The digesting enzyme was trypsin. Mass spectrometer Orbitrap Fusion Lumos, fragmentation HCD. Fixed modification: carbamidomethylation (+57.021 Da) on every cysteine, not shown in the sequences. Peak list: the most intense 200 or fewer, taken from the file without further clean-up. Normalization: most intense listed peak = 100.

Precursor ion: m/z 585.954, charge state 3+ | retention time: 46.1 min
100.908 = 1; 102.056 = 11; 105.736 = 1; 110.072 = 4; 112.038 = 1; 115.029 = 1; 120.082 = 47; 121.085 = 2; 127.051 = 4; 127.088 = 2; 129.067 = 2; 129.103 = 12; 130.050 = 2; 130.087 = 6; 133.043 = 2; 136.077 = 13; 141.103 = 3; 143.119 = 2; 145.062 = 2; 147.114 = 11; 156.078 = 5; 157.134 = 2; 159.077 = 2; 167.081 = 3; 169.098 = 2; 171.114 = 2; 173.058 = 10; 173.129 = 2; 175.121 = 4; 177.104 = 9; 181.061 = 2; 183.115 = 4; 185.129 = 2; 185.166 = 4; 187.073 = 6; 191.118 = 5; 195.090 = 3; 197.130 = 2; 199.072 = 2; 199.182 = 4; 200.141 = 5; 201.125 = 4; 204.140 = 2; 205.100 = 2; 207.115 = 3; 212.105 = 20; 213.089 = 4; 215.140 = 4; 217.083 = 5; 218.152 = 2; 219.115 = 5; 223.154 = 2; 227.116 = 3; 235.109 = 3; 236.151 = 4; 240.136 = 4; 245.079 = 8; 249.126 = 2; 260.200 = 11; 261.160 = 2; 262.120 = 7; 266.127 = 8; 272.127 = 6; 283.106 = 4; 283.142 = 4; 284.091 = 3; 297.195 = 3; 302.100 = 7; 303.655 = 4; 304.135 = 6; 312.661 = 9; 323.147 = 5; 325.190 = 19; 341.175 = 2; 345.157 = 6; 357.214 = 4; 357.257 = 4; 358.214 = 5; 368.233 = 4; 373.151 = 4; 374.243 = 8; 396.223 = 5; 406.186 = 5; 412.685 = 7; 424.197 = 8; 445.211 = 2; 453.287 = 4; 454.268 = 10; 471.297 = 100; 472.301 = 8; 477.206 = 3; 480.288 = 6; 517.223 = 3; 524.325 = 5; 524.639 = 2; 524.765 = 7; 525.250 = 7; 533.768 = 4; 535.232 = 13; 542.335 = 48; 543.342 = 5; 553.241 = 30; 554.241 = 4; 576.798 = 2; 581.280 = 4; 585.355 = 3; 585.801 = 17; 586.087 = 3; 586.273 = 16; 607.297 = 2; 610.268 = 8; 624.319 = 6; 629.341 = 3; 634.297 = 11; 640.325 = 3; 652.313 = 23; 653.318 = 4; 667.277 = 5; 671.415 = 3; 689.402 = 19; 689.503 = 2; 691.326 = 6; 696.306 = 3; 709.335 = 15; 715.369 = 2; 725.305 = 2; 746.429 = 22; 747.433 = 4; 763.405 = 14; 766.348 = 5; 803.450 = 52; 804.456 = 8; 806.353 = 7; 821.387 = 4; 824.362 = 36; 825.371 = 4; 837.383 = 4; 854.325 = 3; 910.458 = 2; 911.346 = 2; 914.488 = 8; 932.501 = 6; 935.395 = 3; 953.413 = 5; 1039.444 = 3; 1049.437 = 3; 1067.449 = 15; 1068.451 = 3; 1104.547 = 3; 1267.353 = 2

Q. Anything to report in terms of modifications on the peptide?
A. Yes, the peptide has deamidation on Q6.

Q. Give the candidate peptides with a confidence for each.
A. AGHGTQ[Deamidated]VGDEGGFAPNLK
How sure: 99%

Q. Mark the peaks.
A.
102.056: E immonium
110.072: H immonium
120.082: F immonium
121.085: F immonium iso1
129.067: b2
129.103: y1-H2O
130.087: y1-NH3
141.103: internal AP-CO
145.062: internal GD-CO
147.114: y1
159.077: internal GT
169.098: internal AP
173.058: internal GD
177.104: internal GF-CO
187.073: internal EG
191.118: internal FA-CO
195.090: internal GH
205.100: internal GF
212.105: internal PN
217.083: internal DE-CO
219.115: internal FA
236.151: y4++
245.079: internal DE
260.200: y2
262.120: internal GGF
266.127: b3
272.127: internal VGD
283.142: internal APN
284.091: internal GDE-H2O
302.100: internal GDE
323.147: b4
325.190: internal PNL
357.214: y3-NH3
374.243: y3
406.186: b5-H2O
412.685: b9++
424.197: b5
453.287: y4-H2O
454.268: y4-NH3
471.297: y4
472.301: y4 iso1
477.206: b10++
525.250: a6
535.232: b6-H2O
542.335: y5
543.342: y5 iso1
553.241: b6
554.241: b6 iso1
624.319: a7
634.297: b7-H2O
652.313: b7
653.318: b7 iso1
689.402: y6
691.326: b8-H2O
709.335: b8
746.429: y7
747.433: y7 iso1
803.450: y8
804.456: y8 iso1
806.353: b9-H2O
824.362: b9
825.371: b9 iso1
914.488: y9-H2O
932.501: y9
935.395: b10-H2O
953.413: b10
1049.437: b12-H2O
1067.449: b12
1068.451: b12 iso1
1104.547: y11

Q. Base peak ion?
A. Peak m/z 471.297 -> y4: the last 4 residues (PNLK), charge 1+.